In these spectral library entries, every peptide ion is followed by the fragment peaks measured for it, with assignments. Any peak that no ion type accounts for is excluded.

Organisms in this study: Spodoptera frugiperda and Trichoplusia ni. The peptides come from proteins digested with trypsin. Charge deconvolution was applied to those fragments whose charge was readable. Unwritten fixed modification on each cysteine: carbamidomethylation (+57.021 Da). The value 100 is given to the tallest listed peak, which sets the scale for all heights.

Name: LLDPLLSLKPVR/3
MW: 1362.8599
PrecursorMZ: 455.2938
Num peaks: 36
158.092 2 y1-NH3
173.129 2 int(LS-CO)
175.119 21 y1
183.114 3 int(LS-H2O)
183.149 30 int(PL-CO)
185.092 14 int(DP-CO)
197.129 4 int(PV)
199.181 74 a2
201.123 6 int(LS)
211.144 33 int(PL)
213.087 19 int(DP)
227.175 16 b2
229.119 5 int(LD)
242.186 2 int(LK)
314.208 2 a3
324.228 6 int(PLL)
326.171 37 int(LDP)
342.201 3 b3
354.213 7 y3-NH3
371.240 29 y3
411.261 6 a4
439.256 8 b4
499.335 20 y4
612.419 21 y5
681.440 2 y6-H2O
682.431 3 y6-NH3
699.451 100 y6
794.525 5 y7-H2O
795.516 3 y7-NH3
812.535 94 y7
925.620 35 y8
1004.664 6 y9-H2O
1022.673 73 y9
1119.689 2 y10-H2O
1137.700 14 y10
1250.780 3 y11
Confidence: very high, 99%

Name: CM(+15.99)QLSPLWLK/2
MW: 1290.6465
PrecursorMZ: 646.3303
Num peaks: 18
129.102 97 y1-H2O
130.086 53 y1-NH3
133.043 32 a1
147.113 100 y1
159.092 72 Imm-W
244.074 21 b2-CH4SO
260.197 51 y2
298.177 20 int(LSP)
308.073 61 b2
372.134 19 b3-CH4SO
397.221 39 int(PLW)
436.132 28 b3
446.276 40 y3
510.310 13 int(PLWL)
656.414 49 y5
743.447 43 y6
856.536 20 y7
984.589 16 y8
Confidence: very high, 99%

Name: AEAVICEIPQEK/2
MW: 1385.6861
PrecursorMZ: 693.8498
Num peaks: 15
129.102 25 y1-H2O
130.086 11 y1-NH3
147.113 25 y1
173.092 18 a2
201.087 59 b2
272.123 69 b3
276.155 10 y2
284.197 8 int(AVI)
355.160 15 int(PQE)
371.192 12 b4
403.165 14 int(ICE)
483.256 8 y4-H2O
501.267 100 y4
903.423 19 y7
1016.508 16 y8
Confidence: very high, 99%

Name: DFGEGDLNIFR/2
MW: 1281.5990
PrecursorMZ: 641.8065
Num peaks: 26
120.081 50 Imm-F
158.092 6 y1-NH3
159.076 5 int(GE-CO)
175.119 32 y1
187.072 11 int(GE)
200.140 3 int(LN-CO)
201.123 7 int(DL-CO)
205.098 3 int(FG)
228.135 4 int(LN)
229.119 3 int(DL)
235.108 100 a2
244.093 3 int(GEG)
263.103 25 b2
305.160 5 y2-NH3
320.124 11 b3
322.187 12 y2
359.121 2 int(GEGD)
435.273 5 y3
532.286 2 y4-NH3
549.314 11 y4
662.398 33 y5
777.425 7 y6
834.447 40 y7
963.490 9 y8
1003.490 3 y9-NH3
1020.511 44 y9
Confidence: very high, 99%

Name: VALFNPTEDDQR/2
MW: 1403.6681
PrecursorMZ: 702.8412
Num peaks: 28
120.081 28 Imm-F
143.118 16 a2
157.134 4 int(AL-CO)
171.113 52 b2
175.119 12 y1
185.128 5 int(AL)
199.108 2 int(PT)
233.165 15 int(LF-CO)
234.124 2 int(FN-CO)
261.159 10 int(LF)
262.119 14 int(FN)
284.197 28 b3
286.150 4 y2-NH3
303.177 74 y2
332.196 3 int(ALF)
375.204 5 int(LFN)
418.204 12 y3
533.232 8 y4
558.204 5 int(PTEDD)
662.273 6 y5
763.321 10 y6
842.363 7 y7-H2O
843.353 5 y7-NH3
860.374 100 y7
957.391 8 y8-NH3
974.416 36 y8
1121.485 23 y9
1234.570 5 y10
Confidence: very high, 99%